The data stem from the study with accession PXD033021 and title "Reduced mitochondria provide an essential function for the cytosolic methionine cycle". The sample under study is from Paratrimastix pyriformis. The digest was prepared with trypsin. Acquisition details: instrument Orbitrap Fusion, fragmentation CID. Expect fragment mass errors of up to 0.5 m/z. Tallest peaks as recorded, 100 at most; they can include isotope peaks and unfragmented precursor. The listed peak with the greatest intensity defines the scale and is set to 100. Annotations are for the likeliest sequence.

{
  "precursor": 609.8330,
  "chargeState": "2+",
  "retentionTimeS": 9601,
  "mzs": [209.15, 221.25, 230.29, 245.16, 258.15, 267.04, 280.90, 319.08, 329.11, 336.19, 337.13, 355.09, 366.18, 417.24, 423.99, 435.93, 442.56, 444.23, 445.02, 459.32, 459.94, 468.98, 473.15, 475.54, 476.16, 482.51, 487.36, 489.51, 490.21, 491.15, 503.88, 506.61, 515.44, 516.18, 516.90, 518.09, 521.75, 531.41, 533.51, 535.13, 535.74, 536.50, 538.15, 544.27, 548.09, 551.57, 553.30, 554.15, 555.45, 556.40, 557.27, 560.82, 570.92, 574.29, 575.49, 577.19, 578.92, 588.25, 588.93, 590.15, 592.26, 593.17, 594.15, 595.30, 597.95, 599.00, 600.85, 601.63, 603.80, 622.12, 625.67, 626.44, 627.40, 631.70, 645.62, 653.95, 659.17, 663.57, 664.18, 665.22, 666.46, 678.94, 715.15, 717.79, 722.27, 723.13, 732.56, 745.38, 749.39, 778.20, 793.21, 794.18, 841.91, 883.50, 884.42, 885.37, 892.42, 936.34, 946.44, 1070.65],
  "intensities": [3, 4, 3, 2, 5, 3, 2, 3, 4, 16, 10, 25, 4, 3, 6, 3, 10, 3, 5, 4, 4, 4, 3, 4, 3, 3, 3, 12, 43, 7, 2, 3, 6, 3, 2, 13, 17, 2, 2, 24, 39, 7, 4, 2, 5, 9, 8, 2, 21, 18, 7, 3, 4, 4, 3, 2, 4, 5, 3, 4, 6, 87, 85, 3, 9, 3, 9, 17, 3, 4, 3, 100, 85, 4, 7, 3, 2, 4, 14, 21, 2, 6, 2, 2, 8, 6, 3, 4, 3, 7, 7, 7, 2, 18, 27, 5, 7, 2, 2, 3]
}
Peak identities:
336.19  y2
593.17  y4
664.18  y5
329.11  b1
442.56  b2
555.45  b3
626.44  b4
883.50  b6
600.85  prec-H2O++
601.63  prec-NH3++
Leading candidate: [TMT6plex]-VLLAPC[Carbamidomethyl]WM (confidence 98%)
PTMs: a TMT 6/10/11-plex tag on the N-terminus and carbamidomethylation on C6 | Chemical formula: C54[13C]4H92N11[15N]O12S2 | Calculated mass: 1217.6504 Da | Bonds covered: 5 of 7 | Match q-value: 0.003 | Protein: AP-3 complex subunit delta (PAPYR_1973, A0ABQ9YMM5) | Taxon: Paratrimastix pyriformis | Neutral mass: 1217.651 Da | Peptide ends: one end was not made by the enzyme